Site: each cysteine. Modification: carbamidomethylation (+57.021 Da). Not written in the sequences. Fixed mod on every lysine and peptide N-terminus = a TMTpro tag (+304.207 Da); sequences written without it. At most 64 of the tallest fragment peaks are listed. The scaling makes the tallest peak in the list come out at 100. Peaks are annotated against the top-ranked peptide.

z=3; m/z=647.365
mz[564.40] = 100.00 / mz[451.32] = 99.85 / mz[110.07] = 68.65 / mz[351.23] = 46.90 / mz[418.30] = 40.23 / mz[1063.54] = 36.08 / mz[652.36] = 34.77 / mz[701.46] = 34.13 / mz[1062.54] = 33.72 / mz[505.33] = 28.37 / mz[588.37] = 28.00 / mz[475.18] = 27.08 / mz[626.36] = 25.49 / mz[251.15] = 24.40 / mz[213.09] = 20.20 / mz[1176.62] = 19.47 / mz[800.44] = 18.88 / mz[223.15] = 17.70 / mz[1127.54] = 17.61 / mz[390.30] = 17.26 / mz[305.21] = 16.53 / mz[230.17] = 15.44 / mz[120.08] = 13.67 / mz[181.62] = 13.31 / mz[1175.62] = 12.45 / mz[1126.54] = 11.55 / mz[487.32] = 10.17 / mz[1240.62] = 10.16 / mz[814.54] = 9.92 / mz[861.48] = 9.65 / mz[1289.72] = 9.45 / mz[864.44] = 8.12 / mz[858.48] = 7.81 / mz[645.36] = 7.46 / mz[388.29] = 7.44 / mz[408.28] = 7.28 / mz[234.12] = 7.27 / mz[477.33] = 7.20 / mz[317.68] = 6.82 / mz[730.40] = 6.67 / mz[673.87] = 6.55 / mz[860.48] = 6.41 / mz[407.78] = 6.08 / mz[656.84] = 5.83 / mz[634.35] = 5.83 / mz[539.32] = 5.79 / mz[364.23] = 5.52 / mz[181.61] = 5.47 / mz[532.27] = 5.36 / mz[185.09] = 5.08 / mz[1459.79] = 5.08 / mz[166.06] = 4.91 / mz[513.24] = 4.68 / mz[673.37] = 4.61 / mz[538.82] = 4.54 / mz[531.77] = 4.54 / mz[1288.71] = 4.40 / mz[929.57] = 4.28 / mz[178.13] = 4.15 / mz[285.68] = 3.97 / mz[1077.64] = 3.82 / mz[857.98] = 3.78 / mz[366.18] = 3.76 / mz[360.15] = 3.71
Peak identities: y1 at 451.32, y2 at 564.40, y3 at 701.46, y3 2+ at 351.23, y4 at 814.54, y4 2+ at 407.78, y5 at 929.57, y6 2+ at 538.82, y8 at 1288.71, b1 at 418.30, b2 at 505.33, b3 at 652.36, b5 at 864.44, b7 at 1126.54, b2-H2O at 487.32, b3-CH4SO at 588.37, b3-H2O at 634.35, b5-CH4SO at 800.44, b7-CH4SO at 1062.54, b8-CH4SO at 1175.62, a1 at 390.30, a2 at 477.33, int PD-CO at 185.09, int PD at 213.09, int LH-CO at 223.15, int LH at 251.15, int PDF at 360.15, int LHL at 364.23, int DLH at 366.18, int PDFD at 475.18, int FDLH at 513.24, immonium H at 110.07, immonium F at 120.08, tag ion at 305.21, y6 2+ isotope at 539.32, b7-CH4SO isotope at 1063.54
Peptide call: ISM(ox)PDFDLHLK
How sure: confident
Chemical formula: C76[13C]14H144N16[15N]4O24S; Cleavages seen: 9 of 10; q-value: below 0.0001; Organism: Homo sapiens; Residues the ladder does not order: P4-D5

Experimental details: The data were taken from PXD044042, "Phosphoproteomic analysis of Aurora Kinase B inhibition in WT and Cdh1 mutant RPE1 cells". Organism of origin: Homo sapiens. Conditions of this sample: strain: RPE1; material: cells; tmt mix: wild type and Cdh1 mutant, barasertib and untreated. enzyme=trypsin. MS/MS on Orbitrap Eclipse, fragmentation by HCD.